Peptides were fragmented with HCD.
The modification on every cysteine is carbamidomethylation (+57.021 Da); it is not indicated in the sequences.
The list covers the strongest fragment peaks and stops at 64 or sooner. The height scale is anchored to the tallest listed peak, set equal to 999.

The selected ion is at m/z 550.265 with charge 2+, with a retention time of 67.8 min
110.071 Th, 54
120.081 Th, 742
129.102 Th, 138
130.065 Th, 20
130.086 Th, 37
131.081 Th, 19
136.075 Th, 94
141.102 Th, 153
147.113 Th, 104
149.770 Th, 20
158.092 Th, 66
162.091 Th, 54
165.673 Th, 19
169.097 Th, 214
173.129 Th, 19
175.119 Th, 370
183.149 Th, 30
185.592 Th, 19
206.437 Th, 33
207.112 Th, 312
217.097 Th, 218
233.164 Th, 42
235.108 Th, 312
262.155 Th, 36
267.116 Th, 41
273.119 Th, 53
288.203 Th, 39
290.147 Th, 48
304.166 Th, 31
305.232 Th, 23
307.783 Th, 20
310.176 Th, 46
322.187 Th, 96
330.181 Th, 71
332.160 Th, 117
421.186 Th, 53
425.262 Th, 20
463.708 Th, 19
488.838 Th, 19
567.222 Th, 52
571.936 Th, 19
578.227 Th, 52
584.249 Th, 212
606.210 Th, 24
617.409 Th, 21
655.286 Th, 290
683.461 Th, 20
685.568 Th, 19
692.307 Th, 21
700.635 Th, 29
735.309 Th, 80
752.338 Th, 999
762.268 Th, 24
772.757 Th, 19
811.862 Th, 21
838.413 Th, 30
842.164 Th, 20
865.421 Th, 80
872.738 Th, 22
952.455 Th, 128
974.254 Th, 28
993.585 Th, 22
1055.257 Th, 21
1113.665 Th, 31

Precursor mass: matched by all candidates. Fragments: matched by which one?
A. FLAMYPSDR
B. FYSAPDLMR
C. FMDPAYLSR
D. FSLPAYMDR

D, namely FSLPAYMDR.

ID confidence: 0.99
Peak annotations:
- F immonium, 120.08
- Y immonium, 136.08
- internal PA-CO, 141.10
- y1-NH3, 158.09
- internal PA, 169.10
- y1, 175.12
- a2, 207.11
- b2-H2O, 217.10
- b2, 235.11
- y2-NH3, 273.12
- y2, 290.15
- b3-H2O, 330.18
- internal PAY, 332.16
- y3, 421.19
- y4-NH3, 567.22
- internal PAYMD, 578.23
- y4, 584.25
- y5, 655.29
- y6-NH3, 735.31
- y6, 752.34
- y7, 865.42
- y8, 952.46